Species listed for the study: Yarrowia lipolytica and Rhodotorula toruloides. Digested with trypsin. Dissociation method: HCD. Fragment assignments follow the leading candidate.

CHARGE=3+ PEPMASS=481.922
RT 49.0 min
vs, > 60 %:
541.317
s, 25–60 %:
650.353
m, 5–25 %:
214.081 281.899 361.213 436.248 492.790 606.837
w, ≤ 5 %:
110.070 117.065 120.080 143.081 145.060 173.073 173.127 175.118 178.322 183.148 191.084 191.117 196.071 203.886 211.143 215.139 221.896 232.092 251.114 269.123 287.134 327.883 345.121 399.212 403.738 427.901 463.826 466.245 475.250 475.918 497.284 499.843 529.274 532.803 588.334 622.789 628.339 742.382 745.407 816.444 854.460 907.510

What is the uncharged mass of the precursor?
1442.744 Da, calculated as (m/z − 1.00728) × 3.

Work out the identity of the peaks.
a2 117.065, immonium F 120.080, b2 145.060, y1 175.118, int. PI-CO 183.148, int. PI 211.143, b3-H2O 214.081, b3 232.092, b4-H2O 345.121, y7++ 436.248, p-H2O+++ 475.918, y8++ 492.790, y4 497.284, y9-NH3++ 532.803, y9++ 541.317, y10++ 606.837, y11++ 650.353, y7-NH3 854.460

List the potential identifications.
GSSMPIAFRPPQR
Est. probability: 99%

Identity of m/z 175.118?
The m/z 175.118 peak is y1, meaning the last residue (R), charge 1+.

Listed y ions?
y1, y4, y7, y8, y9, y10 and y11.